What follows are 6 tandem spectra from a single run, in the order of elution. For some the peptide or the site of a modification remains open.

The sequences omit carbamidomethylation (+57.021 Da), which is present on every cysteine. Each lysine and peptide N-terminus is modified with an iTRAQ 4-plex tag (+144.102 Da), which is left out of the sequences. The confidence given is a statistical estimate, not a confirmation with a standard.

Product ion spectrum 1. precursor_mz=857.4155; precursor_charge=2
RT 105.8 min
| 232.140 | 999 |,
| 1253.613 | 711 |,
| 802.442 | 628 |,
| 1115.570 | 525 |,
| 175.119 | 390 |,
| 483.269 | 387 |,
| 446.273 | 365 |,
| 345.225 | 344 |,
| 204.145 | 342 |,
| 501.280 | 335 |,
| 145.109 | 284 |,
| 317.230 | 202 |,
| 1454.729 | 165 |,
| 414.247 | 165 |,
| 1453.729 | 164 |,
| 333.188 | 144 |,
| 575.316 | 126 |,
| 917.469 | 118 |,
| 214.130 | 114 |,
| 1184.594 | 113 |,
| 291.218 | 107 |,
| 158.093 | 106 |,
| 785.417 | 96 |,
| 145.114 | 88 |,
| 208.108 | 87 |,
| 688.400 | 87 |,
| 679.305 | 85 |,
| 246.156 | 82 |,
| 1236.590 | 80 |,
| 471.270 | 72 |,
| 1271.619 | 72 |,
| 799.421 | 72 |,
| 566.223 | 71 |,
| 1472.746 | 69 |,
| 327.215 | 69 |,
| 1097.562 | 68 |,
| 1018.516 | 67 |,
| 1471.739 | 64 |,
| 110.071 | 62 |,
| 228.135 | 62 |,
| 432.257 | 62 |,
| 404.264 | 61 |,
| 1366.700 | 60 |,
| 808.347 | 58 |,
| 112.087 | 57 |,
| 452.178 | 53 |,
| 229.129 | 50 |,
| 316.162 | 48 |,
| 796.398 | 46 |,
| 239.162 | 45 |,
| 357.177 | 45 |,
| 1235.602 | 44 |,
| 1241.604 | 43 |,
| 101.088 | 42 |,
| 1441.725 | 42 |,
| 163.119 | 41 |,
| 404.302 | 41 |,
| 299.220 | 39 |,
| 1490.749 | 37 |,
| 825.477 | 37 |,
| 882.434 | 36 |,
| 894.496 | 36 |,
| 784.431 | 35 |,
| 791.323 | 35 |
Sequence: SLSS[Phospho]PTDNLELSAR
ID confidence: confident, 98%
PTMs: phosphorylation on S4
Calculated mass: 1712.8104 Da
Protein: ARF GTPase-activating protein GIT1 (Git1, Q68FF6)
Residues: 368-381
Residues whose order the peaks leave open: none
What each peak is:
112.087,Imm-R-NH3
145.109,cleaved tag
158.093,y1-NH3
175.119,y1
204.145,a1
228.135,internal-NL
229.129,y2-NH3
232.140,b1
246.156,y2
316.162,y3-NH3
317.230,a2
327.215,b2-H2O
333.188,y3
345.225,b2
357.177,internal-NLE
404.264,a3
414.247,b3-H2O
432.257,b3
446.273,y4
501.280,b4-H3PO4
575.316,y5
688.400,y6
784.431,y7-H2O
785.417,y7-NH3
802.442,y7
917.469,y8
1018.516,y9
1097.562,y10-H2O
1115.570,y10
1184.594,y11-H3PO4
1271.619,y12-H3PO4
1441.725,b13-H3PO4

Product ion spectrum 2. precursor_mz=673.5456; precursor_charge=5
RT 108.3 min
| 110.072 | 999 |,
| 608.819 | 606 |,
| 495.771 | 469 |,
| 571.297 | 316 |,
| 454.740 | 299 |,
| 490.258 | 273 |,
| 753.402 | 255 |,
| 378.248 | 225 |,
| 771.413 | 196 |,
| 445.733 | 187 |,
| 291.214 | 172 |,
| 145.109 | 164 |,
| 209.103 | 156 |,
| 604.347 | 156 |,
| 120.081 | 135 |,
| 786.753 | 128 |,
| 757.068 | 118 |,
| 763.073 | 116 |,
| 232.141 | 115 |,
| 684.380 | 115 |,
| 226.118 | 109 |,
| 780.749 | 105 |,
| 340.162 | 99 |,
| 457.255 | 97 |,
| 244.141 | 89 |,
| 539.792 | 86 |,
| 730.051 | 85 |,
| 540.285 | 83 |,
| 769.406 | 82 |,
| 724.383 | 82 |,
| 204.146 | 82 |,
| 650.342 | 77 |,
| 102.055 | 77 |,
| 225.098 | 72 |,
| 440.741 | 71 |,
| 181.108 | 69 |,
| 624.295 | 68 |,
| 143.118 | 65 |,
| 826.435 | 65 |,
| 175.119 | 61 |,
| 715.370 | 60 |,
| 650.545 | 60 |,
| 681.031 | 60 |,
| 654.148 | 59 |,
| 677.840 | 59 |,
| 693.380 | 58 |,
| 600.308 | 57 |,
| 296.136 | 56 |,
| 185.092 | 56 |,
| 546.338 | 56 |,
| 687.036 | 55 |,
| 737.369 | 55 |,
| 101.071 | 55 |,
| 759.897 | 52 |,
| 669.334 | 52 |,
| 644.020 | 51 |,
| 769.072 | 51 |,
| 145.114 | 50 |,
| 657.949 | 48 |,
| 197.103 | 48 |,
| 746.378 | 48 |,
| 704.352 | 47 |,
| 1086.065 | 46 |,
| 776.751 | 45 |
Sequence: SPQNLSHAVEEALKTSS[Phospho]PETREPESK
ID confidence: leaning, 75%
Alternatives: SPQNLSHAVEEALKTS[Phospho]SPETREPESK - doubtful, 15%; SPQNLSHAVEEALKT[Phospho]SSPETREPESK - doubtful, 10%
These differ only in where the modification sits.
Protein: Symplekin (Sympk, Q80X82)
Residues: 1260-1285
What each peak is (top candidate):
101.071,Imm-Q
102.055,Imm-E
110.072,Imm-H
145.109,cleaved tag
181.108,internal-HA-CO
197.103,internal-SH-CO
204.146,a1
209.103,internal-HA
225.098,internal-SH
226.118,internal-PQ
232.141,b1
291.214,y1
296.136,internal-SHA
340.162,internal-PQN
378.248,y2
445.733,b7-H2O^2
454.740,b7^2
457.255,b3
490.258,b8^2
495.771,y7^2
539.792,b9^2
571.297,b4
600.308,y9-NH3^2
604.347,y4
608.819,y9^2
684.380,b5
704.352,b12^2
715.370,y5-H2O
737.369,y12-H3PO4^2
753.402,b6-H2O
771.413,b6

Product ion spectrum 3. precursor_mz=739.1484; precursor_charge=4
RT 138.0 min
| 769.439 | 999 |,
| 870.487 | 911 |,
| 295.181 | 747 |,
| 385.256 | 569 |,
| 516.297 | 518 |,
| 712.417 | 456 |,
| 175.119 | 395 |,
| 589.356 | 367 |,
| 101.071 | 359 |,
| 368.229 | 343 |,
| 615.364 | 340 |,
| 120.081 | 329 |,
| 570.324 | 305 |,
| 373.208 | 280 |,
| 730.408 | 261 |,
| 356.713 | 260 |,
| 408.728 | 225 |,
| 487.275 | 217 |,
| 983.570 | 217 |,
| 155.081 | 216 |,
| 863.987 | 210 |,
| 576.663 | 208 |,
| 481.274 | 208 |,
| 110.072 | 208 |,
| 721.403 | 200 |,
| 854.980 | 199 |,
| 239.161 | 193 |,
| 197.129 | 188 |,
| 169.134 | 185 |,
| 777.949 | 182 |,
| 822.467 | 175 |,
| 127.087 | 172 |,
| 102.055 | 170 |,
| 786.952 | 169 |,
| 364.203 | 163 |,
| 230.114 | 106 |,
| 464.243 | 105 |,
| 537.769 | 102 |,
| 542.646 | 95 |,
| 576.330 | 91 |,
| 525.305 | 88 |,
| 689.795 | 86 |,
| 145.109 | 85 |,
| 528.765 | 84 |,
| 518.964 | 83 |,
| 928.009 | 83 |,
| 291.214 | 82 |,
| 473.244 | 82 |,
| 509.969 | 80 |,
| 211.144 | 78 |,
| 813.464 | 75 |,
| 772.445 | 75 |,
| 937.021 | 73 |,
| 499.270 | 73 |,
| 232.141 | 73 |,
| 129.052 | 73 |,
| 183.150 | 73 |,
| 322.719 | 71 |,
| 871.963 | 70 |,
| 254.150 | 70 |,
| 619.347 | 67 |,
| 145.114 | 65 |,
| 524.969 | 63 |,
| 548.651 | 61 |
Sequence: KGDSS[Phospho]AEELKLATQLTGPVMPIR
ID confidence: tentative, 60%
Alternatives: KGDS[Phospho]SAEELKLATQLTGPVMPIR - tentative, 40%
These differ only in where the modification sits.
Protein: Large ribosomal subunit protein eL13 (Rpl13, P47963)
Residues: 136-158
What each peak is (top candidate):
101.071,Imm-Q
102.055,Imm-E
127.087,internal-GP-CO
145.109,cleaved tag
155.081,internal-GP
169.134,internal-PV-CO
175.119,y1
183.150,internal-PI-CO
197.129,internal-PV
211.144,internal-PI
230.114,internal-TQ
254.150,internal-GPV
295.181,b3^2
356.713,y6^2
368.229,y3-NH3
373.208,b5-H3PO4^2
385.256,y3
408.728,b6-H3PO4^2
473.244,b7-H3PO4^2
499.270,y4-NH3
516.297,y4
537.769,b8-H3PO4^2
589.356,b3
615.364,y5
712.417,y6
730.408,b10-H3PO4^2
769.439,y7
786.952,b11-H3PO4^2
822.467,b12-H3PO4^2
870.487,y8
937.021,b14-H3PO4^2
983.570,y9

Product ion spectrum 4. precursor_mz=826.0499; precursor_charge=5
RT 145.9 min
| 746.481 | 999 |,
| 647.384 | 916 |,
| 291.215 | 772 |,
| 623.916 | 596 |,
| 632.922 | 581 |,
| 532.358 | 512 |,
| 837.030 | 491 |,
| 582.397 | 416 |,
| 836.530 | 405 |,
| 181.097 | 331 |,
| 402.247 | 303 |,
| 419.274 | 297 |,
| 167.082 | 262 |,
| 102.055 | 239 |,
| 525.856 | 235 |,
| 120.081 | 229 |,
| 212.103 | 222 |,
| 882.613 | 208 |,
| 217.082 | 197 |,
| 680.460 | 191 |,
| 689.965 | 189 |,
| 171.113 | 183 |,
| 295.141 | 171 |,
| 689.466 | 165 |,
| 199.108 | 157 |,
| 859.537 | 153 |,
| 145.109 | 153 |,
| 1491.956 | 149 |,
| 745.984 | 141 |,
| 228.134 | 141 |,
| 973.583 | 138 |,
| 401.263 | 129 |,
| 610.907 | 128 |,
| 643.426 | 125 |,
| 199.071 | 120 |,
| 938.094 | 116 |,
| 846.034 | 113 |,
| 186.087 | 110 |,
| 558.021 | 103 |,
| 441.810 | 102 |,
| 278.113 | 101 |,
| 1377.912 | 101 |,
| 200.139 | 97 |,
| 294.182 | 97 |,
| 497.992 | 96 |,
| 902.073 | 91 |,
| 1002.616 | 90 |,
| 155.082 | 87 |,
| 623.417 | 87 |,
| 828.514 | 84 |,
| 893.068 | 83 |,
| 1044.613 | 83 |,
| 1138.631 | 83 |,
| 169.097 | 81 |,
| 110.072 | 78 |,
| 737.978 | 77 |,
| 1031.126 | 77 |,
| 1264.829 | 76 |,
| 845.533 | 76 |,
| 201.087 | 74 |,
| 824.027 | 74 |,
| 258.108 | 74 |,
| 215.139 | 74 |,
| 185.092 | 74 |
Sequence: RKPVLPALTINPTIAEGPS[Phospho]PTSEGASEANLVDLQK
ID confidence: tentative, 50%
Alternatives: RKPVLPALTINPTIAEGPSPTS[Phospho]EGASEANLVDLQK - doubtful, 10%; RKPVLPALTINPT[Phospho]IAEGPSPTSEGASEANLVDLQK - doubtful, 10%; RKPVLPALTINPTIAEGPSPTSEGAS[Phospho]EANLVDLQK - doubtful, 10%
These differ only in where the modification sits.
Protein: Dual specificity mitogen-activated protein kinase kinase 2 (Map2k2, Q63932)
Residues: 5-39
What each peak is (top candidate):
102.055,Imm-E
145.109,cleaved tag
155.082,internal-GP
169.097,internal-PA
171.113,internal-PT-CO
181.097,internal-PT-H2O
186.087,internal-AN
199.071,internal-SE-H2O
199.108,internal-PT
200.139,internal-IN-CO
201.087,internal-AE
212.103,internal-NP
215.139,internal-LT
217.082,internal-SE
228.134,internal-IN
258.108,internal-AEG
291.215,y1
401.263,y2-H2O
402.247,y2-NH3
419.274,y2
441.810,b5^2
497.992,b11^3
525.856,b7^2
532.358,y3
582.397,b8^2
623.916,b9-H2O^2
632.922,b9^2
647.384,y4
680.460,b10-H2O^2
689.466,b10^2
689.965,b10^2 isotope
737.978,b11-NH3^2
746.481,b11^2
836.530,b13-H2O^2
837.030,b13-NH3^2
845.533,b13^2
846.034,b13^2 isotope
859.537,y6
882.613,b5
893.068,b14-H2O^2
902.073,b14^2
973.583,y7
1044.613,y8
1264.829,b9
1377.912,b10
1491.956,b11

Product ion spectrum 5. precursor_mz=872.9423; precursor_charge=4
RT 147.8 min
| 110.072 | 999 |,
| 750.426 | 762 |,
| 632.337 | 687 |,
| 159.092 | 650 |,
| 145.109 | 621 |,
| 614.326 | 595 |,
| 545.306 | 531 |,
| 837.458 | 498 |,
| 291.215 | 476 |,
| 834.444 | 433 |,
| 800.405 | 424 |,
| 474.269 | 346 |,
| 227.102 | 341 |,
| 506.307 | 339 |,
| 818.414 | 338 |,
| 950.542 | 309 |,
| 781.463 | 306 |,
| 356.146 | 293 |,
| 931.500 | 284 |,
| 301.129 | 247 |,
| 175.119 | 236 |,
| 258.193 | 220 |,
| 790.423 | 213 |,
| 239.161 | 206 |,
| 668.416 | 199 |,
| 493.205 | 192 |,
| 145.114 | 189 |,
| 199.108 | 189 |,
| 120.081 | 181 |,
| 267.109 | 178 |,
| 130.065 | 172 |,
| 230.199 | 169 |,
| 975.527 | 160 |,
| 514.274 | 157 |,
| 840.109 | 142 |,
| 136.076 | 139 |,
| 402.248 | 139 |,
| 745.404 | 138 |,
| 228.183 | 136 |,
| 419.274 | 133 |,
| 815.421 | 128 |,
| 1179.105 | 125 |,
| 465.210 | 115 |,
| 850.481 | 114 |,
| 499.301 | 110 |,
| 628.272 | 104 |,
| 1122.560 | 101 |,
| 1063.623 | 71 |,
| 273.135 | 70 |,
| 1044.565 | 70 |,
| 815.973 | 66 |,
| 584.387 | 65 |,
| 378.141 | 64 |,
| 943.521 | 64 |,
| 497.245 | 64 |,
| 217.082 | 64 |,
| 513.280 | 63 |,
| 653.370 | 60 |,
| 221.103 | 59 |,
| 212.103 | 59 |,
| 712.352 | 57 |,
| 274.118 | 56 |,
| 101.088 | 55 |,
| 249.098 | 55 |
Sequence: ISEASWLPEEHYSSS[Phospho]PEKILSPFSQK
ID confidence: fairly confident, 85%
Alternatives: ISEASWLPEEHYS[Phospho]SSPEKILSPFSQK - doubtful, 5%
These differ only in where the modification sits.
PTMs: phosphorylation on S15
Calculated mass: 3487.7278 Da
Protein: DmX-like protein 1 (Dmxl1, Q6PNC0)
Residues: 902-927
Residues whose order the peaks leave open: S2-E3, P8-H11, Y12-S15, P16-E17
What each peak is (top candidate):
110.072,Imm-H
120.081,Imm-F
136.076,Imm-Y
145.109,cleaved tag
159.092,Imm-W
199.108,internal-PE-CO
217.082,internal-SE
227.102,internal-PE
230.199,a1
249.098,internal-EH-H2O
258.193,b1
267.109,internal-EH
273.135,internal-HY-CO
274.118,internal-SW
291.215,y1
301.129,internal-HY
356.146,internal-PEE
402.248,y2-NH3
419.274,y2
474.269,b3
493.205,internal-PEEH
499.301,internal-PEK
506.307,y3
545.306,b4
614.326,b5-H2O
632.337,b5
653.370,y4
668.416,y9^2
712.352,b11^2
750.426,y5
781.463,y11^2
790.423,a6
800.405,b6-H2O
815.973,y12-H3PO4^2
818.414,b6
837.458,y6
931.500,b7
950.542,y7
1063.623,y8

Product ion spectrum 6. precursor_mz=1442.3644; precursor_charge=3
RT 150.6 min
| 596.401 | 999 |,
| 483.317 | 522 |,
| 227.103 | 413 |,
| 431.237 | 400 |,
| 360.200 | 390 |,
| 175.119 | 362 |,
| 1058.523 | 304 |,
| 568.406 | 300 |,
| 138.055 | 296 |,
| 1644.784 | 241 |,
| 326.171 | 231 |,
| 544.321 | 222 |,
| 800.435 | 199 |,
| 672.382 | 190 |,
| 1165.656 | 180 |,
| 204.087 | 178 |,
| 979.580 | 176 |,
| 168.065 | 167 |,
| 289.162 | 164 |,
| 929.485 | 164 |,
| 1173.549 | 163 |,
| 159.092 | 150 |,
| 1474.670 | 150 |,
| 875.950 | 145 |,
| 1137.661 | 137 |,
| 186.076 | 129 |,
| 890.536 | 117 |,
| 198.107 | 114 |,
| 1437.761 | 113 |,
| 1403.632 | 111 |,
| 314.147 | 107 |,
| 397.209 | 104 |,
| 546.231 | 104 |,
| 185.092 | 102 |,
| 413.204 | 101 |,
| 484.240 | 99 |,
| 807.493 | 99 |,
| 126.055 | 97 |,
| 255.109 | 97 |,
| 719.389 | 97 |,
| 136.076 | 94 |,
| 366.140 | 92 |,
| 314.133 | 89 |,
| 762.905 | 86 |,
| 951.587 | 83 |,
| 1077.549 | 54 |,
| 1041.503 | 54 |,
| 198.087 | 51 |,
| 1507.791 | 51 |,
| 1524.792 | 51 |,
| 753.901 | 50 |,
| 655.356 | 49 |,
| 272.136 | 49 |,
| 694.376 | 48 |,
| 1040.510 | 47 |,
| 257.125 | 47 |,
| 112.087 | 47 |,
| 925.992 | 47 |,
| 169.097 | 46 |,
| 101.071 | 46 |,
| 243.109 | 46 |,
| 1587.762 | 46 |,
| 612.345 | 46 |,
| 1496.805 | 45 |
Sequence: RLS[Phospho]LPNTAWGSQSPEVASYGGGAAVGLATEDEEQQLAANR
ID confidence: confident, 98%
PTMs: phosphorylation on S3
Calculated mass: 4324.0519 Da
Protein: Protein MTSS 2 (Mtss2, Q6P9S0)
Residues: 600-639
Residues whose order the peaks leave open: R1-L4, P5-A8, W9-V25, T29-E30
What each peak is:
101.071,Imm-Q
112.087,Imm-R-NH3
136.076,Imm-Y
159.092,Imm-W
175.119,y1
185.092,internal-SP
227.103,internal-PE
243.109,internal-GGGA
257.125,internal-QQ
272.136,y2-NH3
289.162,y2
314.133,internal-SPE
326.171,internal-PEV
360.200,y3
397.209,internal-PEVA
413.204,internal-SPEV
431.237,y4
483.317,b3-H3PO4
484.240,internal-PEVAS
544.321,y5
596.401,b4-H3PO4
655.356,y6-NH3
672.382,y6
694.376,b4
719.389,b12-H3PO4^2
762.905,b13-H3PO4^2
800.435,y7
807.493,b6-H3PO4
875.950,b15-H3PO4^2
929.485,y8
979.580,b8-H3PO4
1040.510,y9-H2O
1041.503,y9-NH3
1058.523,y9
1077.549,b8
1165.656,b9-H3PO4
1173.549,y10
1403.632,y12
1437.761,b12-H3PO4
1474.670,y13
1524.792,b13-H3PO4
1587.762,y14
1644.784,y15

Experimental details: Species of origin: Mus musculus. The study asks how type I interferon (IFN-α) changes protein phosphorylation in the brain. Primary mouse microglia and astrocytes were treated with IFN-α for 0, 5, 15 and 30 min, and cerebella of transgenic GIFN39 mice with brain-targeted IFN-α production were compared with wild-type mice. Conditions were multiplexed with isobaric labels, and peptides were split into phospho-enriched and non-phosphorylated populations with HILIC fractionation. Sample details: material: primary astrocytes; extract: singly phosphorylated peptides; fraction: 2. The sample was digested using trypsin. The data come from Q Exactive.